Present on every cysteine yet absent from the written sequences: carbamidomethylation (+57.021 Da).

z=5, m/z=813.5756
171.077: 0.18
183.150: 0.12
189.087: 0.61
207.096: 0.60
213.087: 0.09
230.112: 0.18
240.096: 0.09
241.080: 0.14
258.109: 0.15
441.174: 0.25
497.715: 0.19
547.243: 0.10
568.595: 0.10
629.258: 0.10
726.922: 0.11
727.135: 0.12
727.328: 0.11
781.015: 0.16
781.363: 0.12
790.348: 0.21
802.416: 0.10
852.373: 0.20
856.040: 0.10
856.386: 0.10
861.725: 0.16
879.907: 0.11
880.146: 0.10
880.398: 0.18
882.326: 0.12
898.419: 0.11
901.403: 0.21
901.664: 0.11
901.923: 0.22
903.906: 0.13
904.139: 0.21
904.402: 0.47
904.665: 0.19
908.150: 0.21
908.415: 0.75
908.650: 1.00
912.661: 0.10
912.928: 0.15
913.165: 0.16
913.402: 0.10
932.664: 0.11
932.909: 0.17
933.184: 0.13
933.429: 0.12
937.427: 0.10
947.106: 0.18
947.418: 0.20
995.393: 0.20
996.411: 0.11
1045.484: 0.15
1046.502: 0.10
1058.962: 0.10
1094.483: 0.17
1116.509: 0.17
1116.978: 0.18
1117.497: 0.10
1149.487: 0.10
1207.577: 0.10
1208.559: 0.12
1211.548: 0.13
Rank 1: QESSESHNIVITEHEVAQDDHLTQQYNEDRNPIST
ID confidence: toss-up, 60%
Other contenders: something else, toss-up, 40%
Observed mass: 4062.842 Da
Fragment ions:
171.077: 0.18 unknown
183.150: 0.12 unknown
189.087: 0.61 y2-H2O
207.096: 0.60 y2
213.087: 0.09 unknown
230.112: 0.18 a2
240.096: 0.09 b2-H2O
241.080: 0.14 b2-NH3
258.109: 0.15 b2
441.174: 0.25 b8-H2O^2
497.715: 0.19 b9-H2O^2
547.243: 0.10 b10-H2O^2
568.595: 0.10 unknown
629.258: 0.10 unknown
726.922: 0.11 unknown
727.135: 0.12 unknown
727.328: 0.11 unknown
781.015: 0.16 unknown
781.363: 0.12 unknown
790.348: 0.21 unknown
802.416: 0.10 y7
852.373: 0.20 b15-NH3^2
856.040: 0.10 unknown
856.386: 0.10 unknown
861.725: 0.16 unknown
879.907: 0.11 unknown
880.146: 0.10 unknown
880.398: 0.18 unknown
882.326: 0.12 b8-NH3
898.419: 0.11 unknown
901.403: 0.21 b16-H2O^2
901.664: 0.11 unknown
901.923: 0.22 b16-NH3^2
903.906: 0.13 unknown
904.139: 0.21 unknown
904.402: 0.47 unknown
904.665: 0.19 unknown
908.150: 0.21 unknown
908.415: 0.75 y15^2
908.650: 1.00 unknown
912.661: 0.10 unknown
912.928: 0.15 unknown
913.165: 0.16 unknown
913.402: 0.10 unknown
932.664: 0.11 unknown
932.909: 0.17 unknown
933.184: 0.13 unknown
933.429: 0.12 unknown
937.427: 0.10 b17-NH3^2
947.106: 0.18 unknown
947.418: 0.20 y24^3
995.393: 0.20 b9-NH3
996.411: 0.11 unknown
1045.484: 0.15 y9
1046.502: 0.10 unknown
1058.962: 0.10 b19-NH3^2
1094.483: 0.17 b10-NH3
1116.509: 0.17 b20-NH3^2
1116.978: 0.18 unknown
1117.497: 0.10 unknown
1149.487: 0.10 unknown
1207.577: 0.10 b11-NH3
1208.559: 0.12 y10
1211.548: 0.13 y31^3

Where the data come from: organism=Homo sapiens. The study compares the proteome of whole ejaculate with the proteomes of seminal plasma and spermatozoa separated from the same ejaculate. The aim is to judge whether ejaculate can serve as a simple specimen for protein markers of male fertility. Semen came from three healthy normozoospermic fertile donors; each fraction was measured by label-free shotgun proteomics with technical replicate injections. Conditions of this sample: material: seminal plasma; clinical group: healthy normozoospermic fertile. Digestion: trypsin. The instrument was Q Exactive HF.